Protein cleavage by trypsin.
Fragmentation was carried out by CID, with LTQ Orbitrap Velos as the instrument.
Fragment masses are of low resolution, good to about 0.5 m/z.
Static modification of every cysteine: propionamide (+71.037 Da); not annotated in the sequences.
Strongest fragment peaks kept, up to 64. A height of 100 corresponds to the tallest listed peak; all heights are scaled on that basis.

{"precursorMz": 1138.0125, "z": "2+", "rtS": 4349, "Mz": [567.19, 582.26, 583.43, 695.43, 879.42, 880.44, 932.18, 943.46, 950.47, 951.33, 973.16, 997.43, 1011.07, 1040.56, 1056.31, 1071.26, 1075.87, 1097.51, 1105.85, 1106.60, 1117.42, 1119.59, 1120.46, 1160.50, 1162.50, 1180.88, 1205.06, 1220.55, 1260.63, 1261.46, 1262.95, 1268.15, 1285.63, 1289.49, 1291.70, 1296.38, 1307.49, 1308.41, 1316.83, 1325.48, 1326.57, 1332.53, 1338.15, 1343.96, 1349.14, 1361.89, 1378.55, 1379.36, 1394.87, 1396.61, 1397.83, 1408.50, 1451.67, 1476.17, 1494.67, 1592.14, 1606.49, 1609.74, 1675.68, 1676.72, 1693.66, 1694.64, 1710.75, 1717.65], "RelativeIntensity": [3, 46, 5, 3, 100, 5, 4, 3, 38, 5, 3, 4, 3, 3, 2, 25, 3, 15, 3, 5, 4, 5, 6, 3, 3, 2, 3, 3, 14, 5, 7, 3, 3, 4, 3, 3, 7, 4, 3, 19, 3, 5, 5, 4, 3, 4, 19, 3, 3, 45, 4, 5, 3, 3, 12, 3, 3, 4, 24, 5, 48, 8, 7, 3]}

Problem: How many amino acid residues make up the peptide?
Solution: Length: 18 residues.

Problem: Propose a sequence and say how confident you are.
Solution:
1. YSQWTDSM[+15.9949]YFAPSIPYFR 0.99

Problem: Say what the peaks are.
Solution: 582.26 y(4), 583.43 y(4) 13C, 695.43 y(5), 879.42 y(7), 880.44 y(7) 13C, 950.47 y(8), 951.33 y(8) 13C, 997.43 b(8)-H2O, 1097.51 y(9), 1160.50 b(9)-H2O, 1260.63 y(10), 1261.46 y(10) 13C, 1307.49 b(10)-H2O, 1325.48 b(10), 1326.57 b(10) 13C, 1378.55 b(11)-H2O, 1379.36 b(11)-H2O 13C, 1396.61 b(11), 1494.67 y(12), 1609.74 y(13), 1675.68 b(14)-H2O, 1693.66 b(14), 1694.64 b(14) 13C, 1710.75 y(14)

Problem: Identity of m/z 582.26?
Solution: Assignment for m/z 582.26: y(4), i.e. the last 4 residues (PYFR), charge 1+.

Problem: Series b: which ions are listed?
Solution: b10, b11 and b14.

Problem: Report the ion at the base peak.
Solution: m/z 879.42: y(7), the last 7 residues (PSIPYFR), charge 1+.

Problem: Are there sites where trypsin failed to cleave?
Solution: No.